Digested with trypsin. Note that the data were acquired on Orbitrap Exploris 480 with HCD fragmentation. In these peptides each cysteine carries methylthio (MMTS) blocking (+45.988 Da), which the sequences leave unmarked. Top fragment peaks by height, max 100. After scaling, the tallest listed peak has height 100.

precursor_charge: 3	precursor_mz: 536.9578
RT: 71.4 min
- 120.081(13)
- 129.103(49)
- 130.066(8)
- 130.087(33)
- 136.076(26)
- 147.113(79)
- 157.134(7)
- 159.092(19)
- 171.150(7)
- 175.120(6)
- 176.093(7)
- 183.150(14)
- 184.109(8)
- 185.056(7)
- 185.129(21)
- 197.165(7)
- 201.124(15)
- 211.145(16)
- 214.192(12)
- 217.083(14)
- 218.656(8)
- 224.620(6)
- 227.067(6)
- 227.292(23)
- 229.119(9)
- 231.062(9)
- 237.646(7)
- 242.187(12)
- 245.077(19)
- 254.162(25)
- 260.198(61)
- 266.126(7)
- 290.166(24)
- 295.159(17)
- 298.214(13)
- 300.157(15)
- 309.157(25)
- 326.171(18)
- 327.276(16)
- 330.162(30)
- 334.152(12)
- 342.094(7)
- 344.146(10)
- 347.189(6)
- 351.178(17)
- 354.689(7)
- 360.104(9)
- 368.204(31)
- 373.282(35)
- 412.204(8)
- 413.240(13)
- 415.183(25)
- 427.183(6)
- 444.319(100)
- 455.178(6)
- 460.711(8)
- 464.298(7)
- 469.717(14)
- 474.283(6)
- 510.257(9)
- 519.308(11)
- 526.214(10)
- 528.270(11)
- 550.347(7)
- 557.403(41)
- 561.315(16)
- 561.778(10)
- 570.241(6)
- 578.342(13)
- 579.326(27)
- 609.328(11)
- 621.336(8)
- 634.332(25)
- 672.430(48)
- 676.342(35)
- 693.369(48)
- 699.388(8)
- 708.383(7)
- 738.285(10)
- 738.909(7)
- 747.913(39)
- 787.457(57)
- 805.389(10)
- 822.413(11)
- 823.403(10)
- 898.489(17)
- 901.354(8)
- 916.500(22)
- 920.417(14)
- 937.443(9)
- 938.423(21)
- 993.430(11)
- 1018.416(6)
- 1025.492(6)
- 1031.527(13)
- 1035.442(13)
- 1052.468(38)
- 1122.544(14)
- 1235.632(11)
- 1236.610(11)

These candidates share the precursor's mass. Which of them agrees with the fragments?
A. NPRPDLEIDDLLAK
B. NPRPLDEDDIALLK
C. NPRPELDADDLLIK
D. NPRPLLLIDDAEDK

Choice B, NPRPLDEDDIALLK. Totals of matched b and y ions: 11 for A, 19 for B, 10 for C and 7 for D.

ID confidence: almost certain
Interpreted peaks: 129.103: y1-H2O, 130.087: y1-NH3, 147.113: y1, 157.134: int IA-CO, 176.093: b3-NH3^2, 183.150: int PL-CO, 184.109: a2, 185.129: int IA, 201.124: int LD-CO, 211.145: int PL, 217.083: int DE-CO, 224.620: b4-NH3^2, 227.067: int DE-H2O, 229.119: int LD, 231.062: int DD, 242.187: y2-H2O, 245.077: int DE, 254.162: int PR, 260.198: y2, 298.214: int IAL, 300.157: int DIA, 326.171: int PLD, 342.094: int DED-H2O, 344.146: int DDI, 347.189: b6^2, 351.178: b3-NH3, 360.104: int DED, 368.204: b3, 373.282: y3, 413.240: int DIAL, 415.183: int DDIA, 444.319: y4, 460.711: b8-NH3^2, 464.298: int PRPL, 550.347: a5, 557.403: y5, 561.315: b5-NH3, 570.241: int PLDED, 578.342: b5, 579.326: int PRPLD, 621.336: y11^2, 672.430: y6, 676.342: b6-NH3, 693.369: b6, 699.388: y12^2, 738.909: y13-H2O^2, 747.913: y13^2, 787.457: y7, 805.389: b7-NH3, 822.413: b7, 898.489: y8-H2O, 916.500: y8, 920.417: b8-NH3, 937.443: b8, 1031.527: y9, 1035.442: b9-NH3, 1052.468: b9